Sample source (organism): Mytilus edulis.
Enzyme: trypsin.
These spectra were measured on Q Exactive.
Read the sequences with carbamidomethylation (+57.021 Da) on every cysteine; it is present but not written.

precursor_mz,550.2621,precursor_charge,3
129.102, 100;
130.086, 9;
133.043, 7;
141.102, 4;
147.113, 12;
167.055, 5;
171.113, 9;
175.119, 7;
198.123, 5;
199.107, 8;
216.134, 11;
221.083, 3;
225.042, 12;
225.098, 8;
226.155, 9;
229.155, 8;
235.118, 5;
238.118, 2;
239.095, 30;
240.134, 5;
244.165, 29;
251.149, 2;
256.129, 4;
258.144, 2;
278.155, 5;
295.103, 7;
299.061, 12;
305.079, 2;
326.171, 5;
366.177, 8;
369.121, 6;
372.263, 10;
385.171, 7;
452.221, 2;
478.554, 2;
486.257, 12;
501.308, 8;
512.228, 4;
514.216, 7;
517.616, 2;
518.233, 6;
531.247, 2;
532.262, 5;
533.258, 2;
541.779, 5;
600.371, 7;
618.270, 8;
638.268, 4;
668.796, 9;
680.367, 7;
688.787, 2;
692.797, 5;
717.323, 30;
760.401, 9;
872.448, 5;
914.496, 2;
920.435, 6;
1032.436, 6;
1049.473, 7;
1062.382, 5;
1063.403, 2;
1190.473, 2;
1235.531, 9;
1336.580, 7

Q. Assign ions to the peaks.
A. 147.11 y1 +K, 244.17 y2 +P, 372.26 y3 +K, 501.31 y4 +E, 600.37 y5 +V, 760.40 y6 +C, 920.44 y7 +C, 1049.47 y8 +E, 1235.53 y10 +GE, 618.27 y10^2, 1336.58 y11 +T, 668.80 y11^2, 717.32 y12^2 +P, 478.55 y12^3, 216.13 b2 +SK, 129.10 y1-H2O, 130.09 y1-NH3, 226.16 y2-H2O, 198.12 b2-H2O, 199.11 b2-NH3, 238.12 int(PTG-H2O), 256.13 int(PTG), 385.17 int(PTGE), 514.22 int(PTGEE), 133.04 C(cam) immonium

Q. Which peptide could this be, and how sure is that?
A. SKPTGEECCVEKPK (prob. 99%)